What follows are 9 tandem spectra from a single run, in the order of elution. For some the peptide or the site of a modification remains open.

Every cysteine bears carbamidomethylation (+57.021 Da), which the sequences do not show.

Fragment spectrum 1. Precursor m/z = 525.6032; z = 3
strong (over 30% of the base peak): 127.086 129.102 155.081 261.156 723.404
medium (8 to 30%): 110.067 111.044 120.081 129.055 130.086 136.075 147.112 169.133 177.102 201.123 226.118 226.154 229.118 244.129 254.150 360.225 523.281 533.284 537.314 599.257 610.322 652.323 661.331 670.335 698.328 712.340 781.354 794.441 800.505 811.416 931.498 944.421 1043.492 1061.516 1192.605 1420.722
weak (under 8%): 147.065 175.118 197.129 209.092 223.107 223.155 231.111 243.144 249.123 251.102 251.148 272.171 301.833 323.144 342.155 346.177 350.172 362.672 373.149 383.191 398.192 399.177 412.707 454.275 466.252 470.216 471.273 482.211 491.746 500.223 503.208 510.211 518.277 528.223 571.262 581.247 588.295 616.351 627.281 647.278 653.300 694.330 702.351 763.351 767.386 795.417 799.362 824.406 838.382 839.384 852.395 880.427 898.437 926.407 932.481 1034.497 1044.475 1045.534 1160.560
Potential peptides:
#1 GPVEFNHAISYVNK, confident
Theoretical neutral mass: 1573.7889 Da
Precursor neutral mass: 1573.788 Da
Order taken from the database: G1-P2
Peak labels:
mz,ion
147.112,y1
261.156,y2
360.225,y3
523.281,y4
610.322,y5
723.404,y6
794.441,y7
931.498,y8
466.252,y8++
1045.534,y9
1192.605,y10
661.331,y11++
1420.722,y12
155.081,b2
254.150,b3
383.191,b4
781.354,b7
852.395,b8
129.102,y1-H2O
130.086,y1-NH3
243.144,y2-H2O
244.129,y2-NH3
588.295,y10-NH3++
652.323,y11-H2O++
702.351,y12-NH3++
627.281,b6-NH3
763.351,b7-H2O
1034.497,b10-H2O
127.086,a2
226.154,a3
824.406,a8
169.133,PV-CO internal
197.129,PV internal
201.123,IS internal
223.107,SY-CO internal
229.118,VE internal
251.102,SY internal
323.144,NHA internal
350.172,SYV internal
399.177,FNH internal
470.216,FNHA internal
528.223,EFNH internal
120.081,imm. F
136.075,imm. Y

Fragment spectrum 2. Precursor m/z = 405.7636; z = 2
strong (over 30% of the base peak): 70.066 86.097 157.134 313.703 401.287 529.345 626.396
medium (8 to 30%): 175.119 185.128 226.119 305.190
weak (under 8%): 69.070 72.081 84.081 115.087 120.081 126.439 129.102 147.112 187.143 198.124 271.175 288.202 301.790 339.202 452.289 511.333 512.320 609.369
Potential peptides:
#1 AIPQLIR, confident
Theoretical neutral mass: 809.5123 Da
Precursor neutral mass: 809.513 Da
Order taken from the database: A1-I2
Peak labels:
mz,ion
175.119,y1
288.202,y2
401.287,y3
529.345,y4
626.396,y5
313.703,y5++
185.128,b2
271.175,y2-NH3
511.333,y4-H2O
512.320,y4-NH3
609.369,y5-NH3
305.190,y5-NH3++
157.134,a2
198.124,PQ-CO internal
226.119,PQ internal
339.202,IPQ internal
452.289,IPQL internal
70.066,imm. P
86.097,imm. L/I

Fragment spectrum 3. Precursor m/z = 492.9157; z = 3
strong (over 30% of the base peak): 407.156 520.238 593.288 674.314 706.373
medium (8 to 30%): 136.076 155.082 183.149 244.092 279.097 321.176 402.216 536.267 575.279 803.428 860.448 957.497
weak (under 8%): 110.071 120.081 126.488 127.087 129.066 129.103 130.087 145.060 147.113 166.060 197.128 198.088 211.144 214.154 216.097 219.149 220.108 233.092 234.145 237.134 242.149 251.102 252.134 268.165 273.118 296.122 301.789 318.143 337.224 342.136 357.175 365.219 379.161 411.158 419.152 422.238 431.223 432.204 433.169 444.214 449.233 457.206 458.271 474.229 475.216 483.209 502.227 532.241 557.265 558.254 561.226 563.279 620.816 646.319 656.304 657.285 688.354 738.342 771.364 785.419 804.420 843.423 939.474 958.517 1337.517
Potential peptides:
#1 YDQIPGPLGSQSSK, confident
Theoretical neutral mass: 1475.7256 Da
Precursor neutral mass: 1475.725 Da
Order taken from the database: Y1-D2
Peak labels:
mz,ion
147.113,y1
234.145,y2
321.176,y3
449.233,y4
536.267,y5
593.288,y6
706.373,y7
803.428,y8
402.216,y8++
860.448,y9
957.497,y10
279.097,b2
407.156,b3
520.238,b4
674.314,b6
771.364,b7
129.103,y1-H2O
130.087,y1-NH3
431.223,y4-H2O
432.204,y4-NH3
575.279,y6-H2O
688.354,y7-H2O
785.419,y8-H2O
843.423,y9-NH3
502.227,b4-H2O
656.304,b6-H2O
657.285,b6-NH3
251.102,a2
379.161,a3
646.319,a6
127.087,PG-CO internal
145.060,GS internal
155.082,PG internal
183.149,IP-CO internal
198.088,SQ-H2O internal
211.144,IP internal
214.154,QI-CO internal
216.097,SQ internal
242.149,QI internal
244.092,DQ internal
252.134,PGP internal
268.165,IPG internal
273.118,GSQ internal
357.175,DQI internal
365.219,IPGP internal
422.238,PGPLG internal
136.076,imm. Y

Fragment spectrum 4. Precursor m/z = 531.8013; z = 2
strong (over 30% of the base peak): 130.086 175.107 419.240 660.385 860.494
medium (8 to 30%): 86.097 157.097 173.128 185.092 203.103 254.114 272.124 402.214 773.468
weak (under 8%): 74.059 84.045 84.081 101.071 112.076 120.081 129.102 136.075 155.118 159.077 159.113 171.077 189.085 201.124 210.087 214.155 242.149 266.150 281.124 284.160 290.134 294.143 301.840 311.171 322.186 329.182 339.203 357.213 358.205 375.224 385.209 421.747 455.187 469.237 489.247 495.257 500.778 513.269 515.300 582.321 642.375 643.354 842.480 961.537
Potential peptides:
#1 TTSLQIPFR, confident
Theoretical neutral mass: 1061.5869 Da
Precursor neutral mass: 1061.588 Da
Order taken from the database: Q5-I6, F8-R9
Peak labels:
mz,ion
322.186,y2
419.240,y3
660.385,y5
773.468,y6
860.494,y7
961.537,y8
203.103,b2
290.134,b3
402.214,y3-NH3
515.300,y4-NH3
643.354,y5-NH3
842.480,y7-H2O
421.747,y7-H2O++
185.092,b2-H2O
272.124,b3-H2O
385.209,b4-H2O
513.269,b5-H2O
74.059,a1
175.107,a2
171.077,TS-H2O internal
173.128,SL-CO internal
189.085,TS internal
201.124,SL internal
214.155,LQ-CO internal
242.149,LQ internal
311.171,SLQ-H2O internal
329.182,SLQ internal
339.203,QIP internal
84.045,imm. Q-NH3
86.097,imm. L/I
101.071,imm. Q
120.081,imm. F

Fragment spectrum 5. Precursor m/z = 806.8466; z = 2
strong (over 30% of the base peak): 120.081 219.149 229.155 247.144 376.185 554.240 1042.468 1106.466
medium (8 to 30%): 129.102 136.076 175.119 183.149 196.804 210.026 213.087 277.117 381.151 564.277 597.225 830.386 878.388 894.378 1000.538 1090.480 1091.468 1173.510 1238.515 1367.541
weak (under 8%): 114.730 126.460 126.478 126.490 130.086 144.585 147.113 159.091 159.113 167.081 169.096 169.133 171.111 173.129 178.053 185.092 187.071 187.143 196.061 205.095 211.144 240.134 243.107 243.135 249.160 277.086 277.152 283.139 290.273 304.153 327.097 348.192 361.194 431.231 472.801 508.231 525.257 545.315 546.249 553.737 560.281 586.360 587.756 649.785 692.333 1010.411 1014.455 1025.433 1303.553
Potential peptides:
#1 VFEMPDGSNQM(+15.99)WR, confident
Theoretical neutral mass: 1611.6810 Da
Precursor neutral mass: 1611.679 Da
Order taken from the database: V1-F2, P5-D6, G7-Q10
Peak labels:
mz,ion
175.119,y1
361.194,y2
508.231,y3
894.378,y7
1106.466,y9
553.737,y9++
247.144,b2
376.185,b3
830.386,y7-CH4SO
1042.468,y9-CH4SO
1173.510,y10-CH4SO
219.149,a2
348.192,a3
185.092,PD-CO internal
213.087,PD internal
243.107,NQ internal
277.117,FE internal
120.081,imm. F
159.091,imm. W

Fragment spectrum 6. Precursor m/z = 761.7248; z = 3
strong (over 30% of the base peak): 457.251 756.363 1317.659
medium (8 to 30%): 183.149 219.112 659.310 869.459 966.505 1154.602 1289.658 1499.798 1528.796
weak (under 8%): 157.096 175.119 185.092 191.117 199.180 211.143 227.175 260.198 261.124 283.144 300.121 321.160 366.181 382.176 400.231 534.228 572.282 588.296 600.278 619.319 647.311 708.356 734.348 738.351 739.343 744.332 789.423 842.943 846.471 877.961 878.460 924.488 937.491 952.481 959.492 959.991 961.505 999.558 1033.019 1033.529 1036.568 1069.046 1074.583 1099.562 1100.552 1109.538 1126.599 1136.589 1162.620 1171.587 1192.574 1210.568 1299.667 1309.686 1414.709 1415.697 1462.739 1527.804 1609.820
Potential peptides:
#1 FAFYALRPTSYPIPSDGPAGR, confident
Theoretical neutral mass: 2282.1484 Da
Precursor neutral mass: 2282.153 Da
Order taken from the database: F1-A2, L6-R7, P8-S10, P18-G20
Peak labels:
mz,ion
175.119,y1
400.231,y4
457.251,y5
572.282,y6
659.310,y7
756.363,y8
877.961,y17++
959.492,y18++
1033.019,y19++
219.112,b2
366.181,b3
600.278,b5
869.459,b7
1154.602,b10
1317.659,b11
1414.709,b12
1527.804,b13
738.351,y8-H2O
739.343,y8-NH3
1136.589,b10-H2O
191.117,a2
1126.599,a10
1289.658,a11
1499.798,a13
157.096,PS-CO internal
183.149,PI-CO internal
185.092,PS internal
211.143,PI internal
261.124,YP internal
300.121,PSD internal
382.176,AFY internal
878.460,y17++ M+1
Another precursor seems to contribute: IITHPNFNGNTLDNDIMLIK/3 at m/z 761.73, with b2 227.175, y2 260.198, y7 846.471, b8 937.491, y8 961.505, y9 1074.583

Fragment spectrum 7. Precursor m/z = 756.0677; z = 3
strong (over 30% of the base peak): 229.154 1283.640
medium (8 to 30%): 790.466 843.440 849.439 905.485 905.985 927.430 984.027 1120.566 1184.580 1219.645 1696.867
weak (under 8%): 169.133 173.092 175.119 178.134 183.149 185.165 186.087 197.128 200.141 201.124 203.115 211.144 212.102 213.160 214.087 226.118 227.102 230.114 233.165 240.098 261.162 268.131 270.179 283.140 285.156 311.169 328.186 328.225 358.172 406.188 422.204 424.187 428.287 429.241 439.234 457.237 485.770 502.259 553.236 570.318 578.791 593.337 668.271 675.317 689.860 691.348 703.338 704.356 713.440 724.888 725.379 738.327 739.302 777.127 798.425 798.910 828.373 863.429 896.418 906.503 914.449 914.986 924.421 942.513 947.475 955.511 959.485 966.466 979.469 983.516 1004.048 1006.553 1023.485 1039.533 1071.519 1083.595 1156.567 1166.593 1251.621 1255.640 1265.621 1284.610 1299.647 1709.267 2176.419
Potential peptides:
#1 ATQGVITFANGSITDGLAAFRR, confident
Theoretical neutral mass: 2265.1866 Da
Precursor neutral mass: 2265.181 Da
Order taken from the database: A1-T2, A9-I13, G16-R21
Peak labels:
mz,ion
175.119,y1
790.466,y7
905.485,y8
1006.553,y9
724.888,y14++
798.425,y15++
1696.867,y16
983.516,y19++
173.092,b2
358.172,b4
457.237,b5
570.318,b6
283.140,b3-H2O
439.234,b5-H2O

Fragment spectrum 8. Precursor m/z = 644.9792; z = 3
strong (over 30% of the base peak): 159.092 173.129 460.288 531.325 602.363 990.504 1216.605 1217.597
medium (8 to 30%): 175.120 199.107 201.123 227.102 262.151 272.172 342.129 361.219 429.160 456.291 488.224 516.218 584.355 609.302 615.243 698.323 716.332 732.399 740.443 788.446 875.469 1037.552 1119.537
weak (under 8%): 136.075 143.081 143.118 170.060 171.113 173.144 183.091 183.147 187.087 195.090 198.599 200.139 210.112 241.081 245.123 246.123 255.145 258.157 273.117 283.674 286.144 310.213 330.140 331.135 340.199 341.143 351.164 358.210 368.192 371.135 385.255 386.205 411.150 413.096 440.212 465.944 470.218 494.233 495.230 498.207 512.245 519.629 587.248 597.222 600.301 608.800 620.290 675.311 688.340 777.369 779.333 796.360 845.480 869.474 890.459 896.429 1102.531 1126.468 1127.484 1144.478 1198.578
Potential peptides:
#1 WVM(+15.99)ELMEEEGVQALPR, possible
#2 WVMELM(+15.99)EEEGVQALPR, possible
Same sequence; the site is what is uncertain.
Precursor neutral mass: 1931.916 Da
Peak labels (top candidate):
mz,ion
175.120,y1
272.172,y2
385.255,y3
456.291,y4
584.355,y5
740.443,y7
869.474,y8
675.311,b5
255.145,y2-NH3
258.157,a2
159.092,imm. W

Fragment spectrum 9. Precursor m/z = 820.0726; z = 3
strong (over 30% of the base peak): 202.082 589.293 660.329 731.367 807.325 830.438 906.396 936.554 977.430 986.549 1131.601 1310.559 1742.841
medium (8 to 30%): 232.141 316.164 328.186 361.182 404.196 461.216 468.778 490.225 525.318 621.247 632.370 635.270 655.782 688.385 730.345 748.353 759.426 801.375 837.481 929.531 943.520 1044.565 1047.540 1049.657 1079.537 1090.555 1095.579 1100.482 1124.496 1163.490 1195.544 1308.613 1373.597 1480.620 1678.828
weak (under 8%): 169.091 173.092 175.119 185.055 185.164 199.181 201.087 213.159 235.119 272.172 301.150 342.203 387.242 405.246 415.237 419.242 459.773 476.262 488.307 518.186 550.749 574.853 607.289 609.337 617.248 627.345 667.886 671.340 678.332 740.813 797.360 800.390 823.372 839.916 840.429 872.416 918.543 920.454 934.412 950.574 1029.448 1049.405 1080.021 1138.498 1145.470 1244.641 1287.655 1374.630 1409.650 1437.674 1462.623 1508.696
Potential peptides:
#1 LLDPTMEDNAASDVGGLAAELVEK, probable
Theoretical neutral mass: 2457.1945 Da
Precursor neutral mass: 2457.196 Da
Order taken from the database: L1-D3, P4-M6, D8-N9, S12-D13, G16-L17, A19-E20, L21-K24
Peak labels:
mz,ion
488.307,y4
688.385,y6
759.426,y7
929.531,y9
986.549,y10
1287.655,y13
342.203,b3
671.340,b6
800.390,b7
1029.448,b9
1100.482,b10
1373.597,b13
199.181,a2
Another precursor seems to contribute: EAIAKNPIVIVDAFAVWCGPCK/3 at m/z 820.09, with b2 201.087, y3 404.196, y4 461.216, y5 621.247, b6 627.345, y6 807.325, b8 837.481, y7 906.396, b9 936.554, y8 977.430, y9 1124.496, y10 1195.544, y11 1310.559

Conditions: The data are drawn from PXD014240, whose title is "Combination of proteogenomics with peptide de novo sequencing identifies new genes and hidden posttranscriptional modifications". The sample was taken from Sordaria macrospora. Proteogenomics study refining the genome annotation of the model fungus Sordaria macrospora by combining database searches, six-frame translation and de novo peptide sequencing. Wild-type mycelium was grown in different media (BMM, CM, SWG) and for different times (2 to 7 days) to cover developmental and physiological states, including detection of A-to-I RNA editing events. Conditions of this sample: strain: R19027 (wild type); genotype: wild type; genome: PRJNA391581; material: mycelium; time: 7 days; medium: BMM liquid medium; method: trypsin digestion, pH 8. Digestion was done with trypsin.